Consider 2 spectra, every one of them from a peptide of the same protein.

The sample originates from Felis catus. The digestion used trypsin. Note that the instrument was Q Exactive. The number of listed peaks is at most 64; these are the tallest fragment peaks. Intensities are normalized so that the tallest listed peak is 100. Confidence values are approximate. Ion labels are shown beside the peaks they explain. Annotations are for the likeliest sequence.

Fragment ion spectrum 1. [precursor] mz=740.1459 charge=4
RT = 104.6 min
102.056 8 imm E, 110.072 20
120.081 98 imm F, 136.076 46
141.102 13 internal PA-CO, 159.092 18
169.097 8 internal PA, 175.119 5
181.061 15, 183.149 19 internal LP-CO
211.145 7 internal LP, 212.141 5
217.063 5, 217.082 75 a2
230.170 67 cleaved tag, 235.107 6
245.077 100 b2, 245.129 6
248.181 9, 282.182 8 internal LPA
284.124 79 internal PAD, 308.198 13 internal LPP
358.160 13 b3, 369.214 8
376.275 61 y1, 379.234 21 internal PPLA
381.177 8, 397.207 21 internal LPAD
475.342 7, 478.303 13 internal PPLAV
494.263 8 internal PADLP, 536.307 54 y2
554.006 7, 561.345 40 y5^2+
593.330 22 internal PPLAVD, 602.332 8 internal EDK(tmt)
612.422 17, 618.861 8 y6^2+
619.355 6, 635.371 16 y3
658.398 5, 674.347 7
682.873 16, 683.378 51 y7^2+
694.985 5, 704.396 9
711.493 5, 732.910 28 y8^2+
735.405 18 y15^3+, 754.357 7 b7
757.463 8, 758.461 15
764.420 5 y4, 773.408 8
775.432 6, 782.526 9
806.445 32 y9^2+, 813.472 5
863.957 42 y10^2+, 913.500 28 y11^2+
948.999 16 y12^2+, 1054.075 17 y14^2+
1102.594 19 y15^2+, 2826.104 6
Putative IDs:
  DELPADLPPLAVDFVEDK(tmt)EVC(cam)K(tmt) [99%]

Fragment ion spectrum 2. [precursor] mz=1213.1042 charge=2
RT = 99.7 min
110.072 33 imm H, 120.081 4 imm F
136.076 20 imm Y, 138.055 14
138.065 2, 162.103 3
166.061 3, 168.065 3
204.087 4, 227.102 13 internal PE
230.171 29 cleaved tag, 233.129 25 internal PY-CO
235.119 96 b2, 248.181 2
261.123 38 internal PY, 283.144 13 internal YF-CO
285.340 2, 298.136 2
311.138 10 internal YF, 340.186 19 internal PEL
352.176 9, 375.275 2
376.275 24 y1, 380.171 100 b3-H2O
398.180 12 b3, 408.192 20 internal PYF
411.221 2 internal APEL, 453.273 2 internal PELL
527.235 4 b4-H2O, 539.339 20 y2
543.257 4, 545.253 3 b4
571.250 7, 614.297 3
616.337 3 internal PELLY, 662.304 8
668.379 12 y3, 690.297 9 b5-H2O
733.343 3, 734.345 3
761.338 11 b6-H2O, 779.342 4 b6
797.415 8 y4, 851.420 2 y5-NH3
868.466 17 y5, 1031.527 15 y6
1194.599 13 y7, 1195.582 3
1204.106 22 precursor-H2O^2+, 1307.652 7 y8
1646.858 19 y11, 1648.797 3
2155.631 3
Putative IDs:
  HPYFYAPELLYYAEEYK(tmt) [99%]

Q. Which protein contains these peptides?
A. Albumin (ALB, P49064).

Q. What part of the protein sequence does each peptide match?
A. HPYFYAPELLYYAEEYK (170-186), DELPADLPPLAVDFVEDKEVCK (320-341).

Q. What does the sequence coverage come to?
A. 6% of the protein: 39 of 608 residues.